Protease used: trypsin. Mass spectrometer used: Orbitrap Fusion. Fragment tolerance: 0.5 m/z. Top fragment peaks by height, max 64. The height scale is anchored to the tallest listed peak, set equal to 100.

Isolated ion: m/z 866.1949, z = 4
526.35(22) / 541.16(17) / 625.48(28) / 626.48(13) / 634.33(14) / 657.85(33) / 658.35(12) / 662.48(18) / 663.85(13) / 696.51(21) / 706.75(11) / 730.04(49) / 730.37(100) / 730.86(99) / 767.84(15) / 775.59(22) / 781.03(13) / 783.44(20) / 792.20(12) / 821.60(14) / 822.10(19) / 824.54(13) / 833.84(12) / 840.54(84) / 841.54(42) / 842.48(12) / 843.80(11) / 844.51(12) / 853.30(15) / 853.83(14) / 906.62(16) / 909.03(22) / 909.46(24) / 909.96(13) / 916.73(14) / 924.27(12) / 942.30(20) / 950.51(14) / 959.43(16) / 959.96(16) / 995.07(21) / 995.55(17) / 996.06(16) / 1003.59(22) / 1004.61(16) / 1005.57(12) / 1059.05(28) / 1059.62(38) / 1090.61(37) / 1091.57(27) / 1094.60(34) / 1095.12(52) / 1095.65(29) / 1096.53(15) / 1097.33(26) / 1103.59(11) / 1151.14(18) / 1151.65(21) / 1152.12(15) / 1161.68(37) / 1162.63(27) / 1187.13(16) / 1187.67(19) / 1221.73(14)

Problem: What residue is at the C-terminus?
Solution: Arginine (R)

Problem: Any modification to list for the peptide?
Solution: Yes. Modification list: a TMTpro tag on the N-terminus and carbamidomethylation on C9.

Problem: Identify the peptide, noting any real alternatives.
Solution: [TMTpro]-FPIIVSQDC[Carbamidomethyl]GHEETAQAIASYGSAVTHIR [high, 99%]

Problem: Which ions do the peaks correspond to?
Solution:
y4: 526.35
y5: 625.48
y5 isotope: 626.48
b3: 662.48
y6: 696.51
b4: 775.59
y7: 783.44
y8: 840.54
y8 isotope: 841.54
b12++: 844.51
b13++: 909.03
b15++: 995.07
y9: 1003.59
y9 isotope: 1004.61
b16++ or b27+++: 1059.05
y10: 1090.61
y10 isotope: 1091.57
b17++: 1094.60
b18++: 1151.14
y11: 1161.68
y11 isotope: 1162.63

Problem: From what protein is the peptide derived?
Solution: Alpha-1,3-mannosyl-glycoprotein 2-beta-N-acetylglucosaminyltransferase (MGAT1, G7MUK4), residues 135 to 163.

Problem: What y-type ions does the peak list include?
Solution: y4, y5, y6, y7, y8, y9, y10 and y11.

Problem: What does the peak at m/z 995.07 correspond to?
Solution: The peak at m/z 995.07 is b15++: the first 15 residues (FPIIVSQDCGHEETA), charge 2+.

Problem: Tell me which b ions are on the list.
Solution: b3, b4, b12, b13, b15, b17 and b18.